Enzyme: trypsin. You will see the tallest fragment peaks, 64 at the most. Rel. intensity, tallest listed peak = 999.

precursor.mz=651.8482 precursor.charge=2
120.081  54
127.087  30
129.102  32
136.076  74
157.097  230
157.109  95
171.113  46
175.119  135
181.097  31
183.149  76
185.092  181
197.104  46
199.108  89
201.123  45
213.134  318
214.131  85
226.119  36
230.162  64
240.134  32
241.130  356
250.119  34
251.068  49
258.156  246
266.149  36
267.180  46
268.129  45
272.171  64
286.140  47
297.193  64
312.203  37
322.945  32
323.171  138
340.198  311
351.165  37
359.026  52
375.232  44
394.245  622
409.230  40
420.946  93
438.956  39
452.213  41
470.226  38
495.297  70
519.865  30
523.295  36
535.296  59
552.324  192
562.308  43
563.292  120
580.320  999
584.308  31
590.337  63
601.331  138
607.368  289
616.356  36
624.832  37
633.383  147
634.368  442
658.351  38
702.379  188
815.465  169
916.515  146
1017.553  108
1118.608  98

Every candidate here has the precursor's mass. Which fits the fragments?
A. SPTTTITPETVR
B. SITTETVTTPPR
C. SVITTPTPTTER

Candidate A.

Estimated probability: 99%
Identified fragments:
157.10  a2
157.11  y1-H2O
175.12  y1
185.09  b2
268.13  b3-H2O
286.14  b3
375.23  y3
470.23  b5-H2O
584.31  y5-NH3
601.33  b6
702.38  b7
815.47  y7
916.52  y8
1017.55  y9
1118.61  y10